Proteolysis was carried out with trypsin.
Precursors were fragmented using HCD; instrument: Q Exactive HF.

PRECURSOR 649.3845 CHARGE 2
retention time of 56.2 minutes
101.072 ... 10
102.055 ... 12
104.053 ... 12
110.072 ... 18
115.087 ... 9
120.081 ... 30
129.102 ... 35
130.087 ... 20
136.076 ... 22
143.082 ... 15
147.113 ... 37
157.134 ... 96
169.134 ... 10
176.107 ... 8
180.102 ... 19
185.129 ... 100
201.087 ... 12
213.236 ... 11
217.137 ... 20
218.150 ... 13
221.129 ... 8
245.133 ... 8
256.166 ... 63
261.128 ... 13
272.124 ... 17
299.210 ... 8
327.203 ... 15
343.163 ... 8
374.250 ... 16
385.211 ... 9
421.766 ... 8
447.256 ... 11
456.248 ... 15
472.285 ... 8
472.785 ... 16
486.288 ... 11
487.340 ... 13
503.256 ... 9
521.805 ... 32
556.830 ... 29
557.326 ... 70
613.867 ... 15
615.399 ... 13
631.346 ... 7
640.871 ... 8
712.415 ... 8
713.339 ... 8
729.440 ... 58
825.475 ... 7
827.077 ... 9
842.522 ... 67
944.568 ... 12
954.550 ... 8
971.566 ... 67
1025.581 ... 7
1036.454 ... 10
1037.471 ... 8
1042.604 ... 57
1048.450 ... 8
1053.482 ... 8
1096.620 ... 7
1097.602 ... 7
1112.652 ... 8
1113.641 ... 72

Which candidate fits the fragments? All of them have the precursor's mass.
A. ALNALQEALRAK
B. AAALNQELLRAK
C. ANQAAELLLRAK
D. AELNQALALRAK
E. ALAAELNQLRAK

The answer is E, ALAAELNQLRAK.

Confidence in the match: 99%
Explained peaks: 185.129: b2, 157.134: a2, 1113.641: y10, 557.326: y10²⁺, 971.566: y8, 842.522: y7, 256.166: b3, 729.440: y6, 1042.604: y9, 147.113: y1, 129.102: y1-H2O, 521.805: y9²⁺, 130.087: y1-NH3, 272.124: internal-AAE, 374.250: y3, 456.248: b5, 143.082: internal-AA, 327.203: b4, 613.867: y11²⁺, 487.340: y4, 218.150: y2, 615.399: y5, 102.055: E immonium, 201.087: internal-AE, 486.288: y8²⁺, 101.072: Q immonium, 115.087: internal-AA-CO, 385.211: internal-LAAE, 712.415: y6-NH3, 421.766: y7²⁺, 954.550: y8-NH3, 299.210: a4, 640.871: prec-NH3²⁺, 1025.581: y9-NH3, 1096.620: y10-NH3